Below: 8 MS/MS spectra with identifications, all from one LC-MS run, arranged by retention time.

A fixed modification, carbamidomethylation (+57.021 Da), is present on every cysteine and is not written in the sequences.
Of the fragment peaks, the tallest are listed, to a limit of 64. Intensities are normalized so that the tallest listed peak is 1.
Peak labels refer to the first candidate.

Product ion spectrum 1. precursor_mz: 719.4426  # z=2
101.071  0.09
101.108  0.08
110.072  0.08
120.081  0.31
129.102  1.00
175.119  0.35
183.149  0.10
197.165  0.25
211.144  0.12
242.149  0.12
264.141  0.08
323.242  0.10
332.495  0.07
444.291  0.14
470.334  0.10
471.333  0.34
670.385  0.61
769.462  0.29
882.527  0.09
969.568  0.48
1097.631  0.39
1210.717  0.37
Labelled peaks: y1 +R 175.119 | y4 +GIV 444.291 | y6 +PE 670.385 | y7 +V 769.462 | y8 +L 882.527 | y9 +S 969.568 | y10 +Q 1097.631 | y11 +I 1210.717 | b2-NH3 211.144 | b3-H2O 323.242 | a1 101.108 | IQ internal 242.149 | imm. Q 101.071
Call: KVIQSLVPEGIVR
Chance of being right: 0.99
Precursor mass error: -0.6 ppm

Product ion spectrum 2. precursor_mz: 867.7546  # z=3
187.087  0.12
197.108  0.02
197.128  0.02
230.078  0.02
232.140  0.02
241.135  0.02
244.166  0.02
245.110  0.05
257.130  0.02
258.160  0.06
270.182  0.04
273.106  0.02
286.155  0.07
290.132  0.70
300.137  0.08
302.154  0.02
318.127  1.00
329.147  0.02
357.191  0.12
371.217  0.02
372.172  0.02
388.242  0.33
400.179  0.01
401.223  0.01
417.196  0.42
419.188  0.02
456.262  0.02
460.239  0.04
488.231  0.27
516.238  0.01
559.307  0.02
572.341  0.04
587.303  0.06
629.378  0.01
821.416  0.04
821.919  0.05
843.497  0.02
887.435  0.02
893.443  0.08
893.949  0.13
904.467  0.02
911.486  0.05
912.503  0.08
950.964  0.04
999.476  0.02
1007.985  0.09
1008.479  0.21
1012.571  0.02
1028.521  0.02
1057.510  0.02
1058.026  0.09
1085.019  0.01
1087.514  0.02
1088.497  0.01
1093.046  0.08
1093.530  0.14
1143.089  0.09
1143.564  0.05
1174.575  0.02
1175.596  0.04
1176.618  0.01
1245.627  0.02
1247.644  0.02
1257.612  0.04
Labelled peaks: y3 +GRR 388.242 | y8 904.467 | y17^2+ 821.416 | y19^2+ +GS 893.443 | y20^2+ +D 950.964 | y21^2+ +N 1007.985 | y22^2+ +V 1057.510 | y23^2+ +A 1093.046 | b2 +MW 318.127 | b3 +V 417.196 | b4 +A 488.231 | b5 +V 587.303 | y3-NH3 371.217 | y8-NH3 887.435 | y10-NH3 1087.514 | y12-NH3 1257.612 | y21-NH3^2+ 999.476 | a2 290.132 | a4 460.239 | a5 559.307 | PV internal 197.128 | ND internal 230.078 | WV-CO internal 258.160 | VAV internal 270.182 | WV internal 286.155 | VND internal 329.147 | WVA internal 357.191 | WVAV internal 456.262 | y17^2+ M+1 821.919 | y19^2+ M+1 893.949 | y21^2+ M+1 1008.479
Call: MWVAVNDGSGGGPVGIAEAQTTDGRR
Chance of being right: 0.90
Precursor mass error: +0.7 ppm

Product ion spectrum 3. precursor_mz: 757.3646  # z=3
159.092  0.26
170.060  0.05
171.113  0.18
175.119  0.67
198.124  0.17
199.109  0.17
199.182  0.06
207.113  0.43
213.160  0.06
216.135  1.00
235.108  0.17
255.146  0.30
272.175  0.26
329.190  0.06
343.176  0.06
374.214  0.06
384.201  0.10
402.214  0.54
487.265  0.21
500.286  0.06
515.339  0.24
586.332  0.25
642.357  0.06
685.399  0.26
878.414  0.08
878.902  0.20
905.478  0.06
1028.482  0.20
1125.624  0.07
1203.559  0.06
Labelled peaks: y1 +R 175.119 | y4 +ALR 515.339 | y8 905.478 | b2 +SK 216.135 | b3 +W 402.214 | b2-H2O 198.124 | b2-NH3 199.109 | b3-H2O 384.201 | a3 374.214 | IG internal 171.113 | imm. W 159.092
Call: SKWIGSDEFWESSTDALRR
Chance of being right: 0.90
Precursor mass error: -1.9 ppm

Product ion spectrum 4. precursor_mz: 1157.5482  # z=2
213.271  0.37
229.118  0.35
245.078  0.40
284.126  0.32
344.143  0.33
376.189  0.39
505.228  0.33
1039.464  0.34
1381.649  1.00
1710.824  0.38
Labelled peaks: y8 1039.464 | y11 +TQI 1381.649 | y14 +ESI 1710.824 | b3 +FLD 376.189 | b4 +E 505.228 | LD internal 229.118 | DE internal 245.078
Call: FLDEVESITQIDDTHTHWK
Chance of being right: 0.90
Precursor mass error: -4.1 ppm

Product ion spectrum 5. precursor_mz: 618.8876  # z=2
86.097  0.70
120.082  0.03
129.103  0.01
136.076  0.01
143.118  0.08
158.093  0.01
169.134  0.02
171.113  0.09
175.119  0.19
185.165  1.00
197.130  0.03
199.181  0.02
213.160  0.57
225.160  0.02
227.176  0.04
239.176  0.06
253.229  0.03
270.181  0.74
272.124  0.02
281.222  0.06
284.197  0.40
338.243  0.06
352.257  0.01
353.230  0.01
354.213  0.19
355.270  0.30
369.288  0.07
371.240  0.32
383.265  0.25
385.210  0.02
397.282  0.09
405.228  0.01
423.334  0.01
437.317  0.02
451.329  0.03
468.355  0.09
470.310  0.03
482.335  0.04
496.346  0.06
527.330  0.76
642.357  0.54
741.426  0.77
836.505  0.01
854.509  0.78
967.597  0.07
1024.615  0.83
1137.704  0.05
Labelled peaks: y1 +R 175.119 | y3 +PV 371.240 | y4 +V 470.310 | y5 +G 527.330 | y6 +D 642.357 | y7 +V 741.426 | y8 +L 854.509 | y9 +L 967.597 | y10 +G 1024.615 | y11 +L 1137.704 | b2 +VL 213.160 | b3 +G 270.181 | b4 +L 383.265 | b5 +L 496.346 | y1-NH3 158.093 | y3-H2O 353.230 | y3-NH3 354.213 | y8-H2O 836.505 | a2 185.165 | a4 355.270 | a5 468.355 | LG-CO internal 143.118 | VP-CO internal 169.134 | LG internal 171.113 | VP internal 197.130 | LL-CO internal 199.181 | LL internal 227.176 | VDG internal 272.124 | LGL internal 284.197 | LVDG internal 385.210 | LGLL internal 397.282 | imm. L/I 86.097
Call: VLGLLVDGVPVR
Chance of being right: 0.99
Precursor mass error: +0.4 ppm

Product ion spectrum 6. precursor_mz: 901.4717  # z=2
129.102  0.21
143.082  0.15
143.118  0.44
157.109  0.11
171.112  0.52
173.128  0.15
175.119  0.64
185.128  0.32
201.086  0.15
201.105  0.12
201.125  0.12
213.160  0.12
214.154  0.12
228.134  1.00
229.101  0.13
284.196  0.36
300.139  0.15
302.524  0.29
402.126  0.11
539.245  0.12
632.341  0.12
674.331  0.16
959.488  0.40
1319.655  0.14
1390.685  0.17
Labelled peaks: y5 632.341 | y9 959.488 | y12 +CSL 1319.655 | y13 +A 1390.685 | b2 +LN 228.134 | y1-H2O 129.102
Call: LNIAACSLGAAQWALDK
Chance of being right: 0.90
Precursor mass error: +5.3 ppm

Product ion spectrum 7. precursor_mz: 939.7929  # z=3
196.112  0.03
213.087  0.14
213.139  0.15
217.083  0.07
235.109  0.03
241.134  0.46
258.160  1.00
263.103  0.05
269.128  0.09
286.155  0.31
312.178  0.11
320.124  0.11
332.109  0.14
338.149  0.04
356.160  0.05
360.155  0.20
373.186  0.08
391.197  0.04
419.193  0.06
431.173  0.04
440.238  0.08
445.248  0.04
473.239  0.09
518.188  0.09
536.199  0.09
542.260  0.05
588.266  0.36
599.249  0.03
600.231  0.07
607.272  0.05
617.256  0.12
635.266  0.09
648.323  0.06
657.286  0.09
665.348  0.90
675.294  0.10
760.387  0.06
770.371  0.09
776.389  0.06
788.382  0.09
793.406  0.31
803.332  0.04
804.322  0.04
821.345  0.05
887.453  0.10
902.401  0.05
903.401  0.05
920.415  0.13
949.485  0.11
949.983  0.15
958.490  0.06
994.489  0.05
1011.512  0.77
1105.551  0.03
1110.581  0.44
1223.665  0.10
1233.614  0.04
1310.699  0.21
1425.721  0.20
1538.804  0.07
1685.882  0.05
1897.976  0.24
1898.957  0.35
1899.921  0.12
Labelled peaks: y2 +HR 312.178 | y3 +Q 440.238 | y5 +PQ 665.348 | y6 +Q 793.406 | y8 +AF 1011.512 | y9 +V 1110.581 | y10 +L 1223.665 | y11 +S 1310.699 | y12 +D 1425.721 | y13 +L 1538.804 | y14 +F 1685.882 | y16^2+ +PD 949.485 | b2 +WV 286.155 | b3 +S 373.186 | b5 +ED 617.256 | b7 +FG 821.345 | b8 +V 920.415 | y5-NH3 648.323 | y8-NH3 994.489 | b5-H2O 599.249 | b7-H2O 803.332 | b8-H2O 902.401 | a2 258.160 | PD internal 213.087 | SE internal 217.083 | DF-CO internal 235.109 | DF internal 263.103 | DFG internal 320.124 | SED internal 332.109 | PDF internal 360.155 | DFGV internal 419.193 | PDFL internal 473.239 | PDFLD internal 588.266 | PDFLDS internal 675.294 | b8-H2O M+1 903.401 | y16^2+ M+1 949.983
Call: WVSEDFGVPDFLDSLVAFQPQQHR
Chance of being right: 0.99
Precursor mass error: +0.4 ppm

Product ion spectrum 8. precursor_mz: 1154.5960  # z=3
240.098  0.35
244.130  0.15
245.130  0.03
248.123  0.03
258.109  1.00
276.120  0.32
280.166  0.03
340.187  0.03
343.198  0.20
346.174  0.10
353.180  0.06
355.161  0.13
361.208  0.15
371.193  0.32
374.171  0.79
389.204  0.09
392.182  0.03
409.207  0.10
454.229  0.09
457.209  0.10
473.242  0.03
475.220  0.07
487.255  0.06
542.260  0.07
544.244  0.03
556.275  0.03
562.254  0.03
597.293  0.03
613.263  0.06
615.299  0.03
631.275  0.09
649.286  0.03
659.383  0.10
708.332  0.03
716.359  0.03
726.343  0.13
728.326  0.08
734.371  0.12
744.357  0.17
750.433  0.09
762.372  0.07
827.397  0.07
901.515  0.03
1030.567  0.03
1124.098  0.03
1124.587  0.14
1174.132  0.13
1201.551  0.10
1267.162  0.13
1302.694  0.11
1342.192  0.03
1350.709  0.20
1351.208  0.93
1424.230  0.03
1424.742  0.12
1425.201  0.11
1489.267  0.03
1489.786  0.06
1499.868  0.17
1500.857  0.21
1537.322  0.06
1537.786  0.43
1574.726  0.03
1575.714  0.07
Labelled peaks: y7 659.383 | y9 +LE 901.515 | y14 1499.868 | y14^2+ 750.433 | y21^2+ 1124.098 | y26^2+ 1350.709 | b3 +TSS 276.120 | b4 +L 389.204 | b6 +PE 615.299 | b7 +F 762.372 | y26-NH3^2+ 1342.192 | b3-H2O 258.109 | b4-H2O 371.193 | b6-H2O 597.293 | b7-H2O 744.357 | a3 248.123 | a4 361.208 | a7 734.371 | ATA internal 244.130 | LPE internal 340.187 | AVAT internal 343.198 | PAGE internal 355.161 | PEF internal 374.171 | PAGEV internal 454.229 | LPEF internal 487.255 | PEFPA internal 542.260
Call: TSSLPEFPAGEVSTTETIDLVTERLEAAVATAR
Chance of being right: 0.90
Precursor mass error: +2.6 ppm

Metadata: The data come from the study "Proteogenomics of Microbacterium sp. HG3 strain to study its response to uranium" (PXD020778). Source organism: Microbacterium sp. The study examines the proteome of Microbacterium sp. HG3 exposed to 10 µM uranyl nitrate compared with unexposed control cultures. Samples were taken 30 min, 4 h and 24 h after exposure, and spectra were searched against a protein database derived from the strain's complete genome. Sample conditions: strain: HG3. Digestion enzyme: trypsin. Source instrument: Q Exactive HF.